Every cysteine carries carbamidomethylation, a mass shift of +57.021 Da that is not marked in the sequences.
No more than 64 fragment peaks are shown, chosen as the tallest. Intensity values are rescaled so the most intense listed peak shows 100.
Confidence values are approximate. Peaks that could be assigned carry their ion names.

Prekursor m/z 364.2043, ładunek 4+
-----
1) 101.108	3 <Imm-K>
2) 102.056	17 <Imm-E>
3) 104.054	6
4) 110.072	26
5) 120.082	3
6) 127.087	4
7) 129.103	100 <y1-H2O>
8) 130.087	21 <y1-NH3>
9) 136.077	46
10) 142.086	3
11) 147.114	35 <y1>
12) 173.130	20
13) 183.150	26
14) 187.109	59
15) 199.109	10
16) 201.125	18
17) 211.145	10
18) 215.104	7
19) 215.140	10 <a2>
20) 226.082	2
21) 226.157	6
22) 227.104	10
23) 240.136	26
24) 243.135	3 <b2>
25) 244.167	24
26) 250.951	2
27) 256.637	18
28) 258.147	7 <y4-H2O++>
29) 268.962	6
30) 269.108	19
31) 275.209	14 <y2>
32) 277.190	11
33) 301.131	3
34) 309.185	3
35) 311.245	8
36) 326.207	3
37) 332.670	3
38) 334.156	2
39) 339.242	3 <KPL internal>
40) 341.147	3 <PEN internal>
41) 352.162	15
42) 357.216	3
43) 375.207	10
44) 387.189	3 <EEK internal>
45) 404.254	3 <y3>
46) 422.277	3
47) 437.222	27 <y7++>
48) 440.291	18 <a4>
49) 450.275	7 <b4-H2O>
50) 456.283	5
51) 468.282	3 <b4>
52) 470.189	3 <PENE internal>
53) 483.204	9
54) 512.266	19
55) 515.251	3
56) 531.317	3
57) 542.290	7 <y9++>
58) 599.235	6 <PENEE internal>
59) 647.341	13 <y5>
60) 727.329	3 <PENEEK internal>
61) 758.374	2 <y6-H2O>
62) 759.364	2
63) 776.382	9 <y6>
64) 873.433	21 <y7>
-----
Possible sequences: {"LEKPLPENEEKK": "99%"}
Mods: none; Monoisotopic mass: 1452.7824 Da; Precursor error: +3.9 ppm; Matched intensity: 43%; Residues whose order the peaks leave open: L1-E2, N8-E9

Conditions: The origin of the sample is Homo sapiens. The sample: material: cell line. The peptides come from proteins digested with trypsin. Frag. method: HCD.